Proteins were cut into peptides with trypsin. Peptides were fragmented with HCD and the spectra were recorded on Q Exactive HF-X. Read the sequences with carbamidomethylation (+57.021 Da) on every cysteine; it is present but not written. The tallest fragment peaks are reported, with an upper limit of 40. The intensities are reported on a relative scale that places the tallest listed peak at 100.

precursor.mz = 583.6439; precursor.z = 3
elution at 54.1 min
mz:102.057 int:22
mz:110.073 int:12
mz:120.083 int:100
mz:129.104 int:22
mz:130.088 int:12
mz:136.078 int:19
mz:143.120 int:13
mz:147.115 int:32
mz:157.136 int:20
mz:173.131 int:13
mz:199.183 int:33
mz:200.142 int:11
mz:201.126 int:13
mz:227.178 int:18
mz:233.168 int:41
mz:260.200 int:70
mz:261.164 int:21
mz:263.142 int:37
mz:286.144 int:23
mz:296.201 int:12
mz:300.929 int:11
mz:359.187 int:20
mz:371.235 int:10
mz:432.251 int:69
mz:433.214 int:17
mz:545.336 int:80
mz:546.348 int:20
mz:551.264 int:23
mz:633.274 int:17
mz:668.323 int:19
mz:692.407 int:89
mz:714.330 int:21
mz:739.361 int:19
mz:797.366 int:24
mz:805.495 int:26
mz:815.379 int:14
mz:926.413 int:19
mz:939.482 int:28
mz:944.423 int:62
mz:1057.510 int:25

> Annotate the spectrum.
ion	m/z
y1 +K	147.115
y2 +I	260.200
y4 +GD	432.251
y5 +I	545.336
y6 +F	692.407
y7 +L	805.495
b5	551.264
b6 +Y	714.330
b7 +T	815.379
b8 +E	944.423
b9 +L	1057.510
y1-H2O	129.104
y1-NH3	130.088
b7-H2O	797.366
b8-H2O	926.413
a2	157.136
int(LF-CO)	233.168
int(LF)	261.164
int(IGD)	286.144
int(FIGD)	433.214
E immonium	102.057
H immonium	110.073
F immonium	120.083
Y immonium	136.078

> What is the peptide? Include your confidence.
{"ALNHDYTELFIGDIK": "almost certain, 99%"}

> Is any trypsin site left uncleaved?
No site was missed.

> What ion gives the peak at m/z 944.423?
The peak at m/z 944.423 is assigned to b8, which represents the first 8 residues (ALNHDYTE), charge 1+.

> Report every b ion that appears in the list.
b5, b6, b7, b8 and b9.

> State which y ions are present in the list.
y1, y2, y4, y5, y6 and y7.